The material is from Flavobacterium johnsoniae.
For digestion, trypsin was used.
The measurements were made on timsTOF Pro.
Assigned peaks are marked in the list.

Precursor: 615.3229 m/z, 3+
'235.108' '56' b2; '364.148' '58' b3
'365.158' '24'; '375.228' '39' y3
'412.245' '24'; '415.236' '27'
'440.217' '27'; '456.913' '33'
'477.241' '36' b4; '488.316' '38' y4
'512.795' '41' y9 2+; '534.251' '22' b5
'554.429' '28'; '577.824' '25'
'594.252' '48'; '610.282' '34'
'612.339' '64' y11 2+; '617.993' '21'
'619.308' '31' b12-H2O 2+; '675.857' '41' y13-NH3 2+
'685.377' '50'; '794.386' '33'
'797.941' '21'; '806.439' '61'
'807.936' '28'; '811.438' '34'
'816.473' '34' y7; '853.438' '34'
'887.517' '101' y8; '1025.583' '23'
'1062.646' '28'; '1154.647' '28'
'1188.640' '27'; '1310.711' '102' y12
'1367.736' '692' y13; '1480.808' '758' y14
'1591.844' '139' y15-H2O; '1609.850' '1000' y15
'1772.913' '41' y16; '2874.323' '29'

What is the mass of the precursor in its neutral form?
Result 1842.947 Da; calc: (m/z − 1.00728) × 3.

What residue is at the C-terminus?
K, lysine.

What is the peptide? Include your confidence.
AYELGSAQHANLTILDK - 0.99

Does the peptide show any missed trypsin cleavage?
No.

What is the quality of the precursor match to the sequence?
By calculation the m/z is 615.3231, which means an error of -0.4 ppm.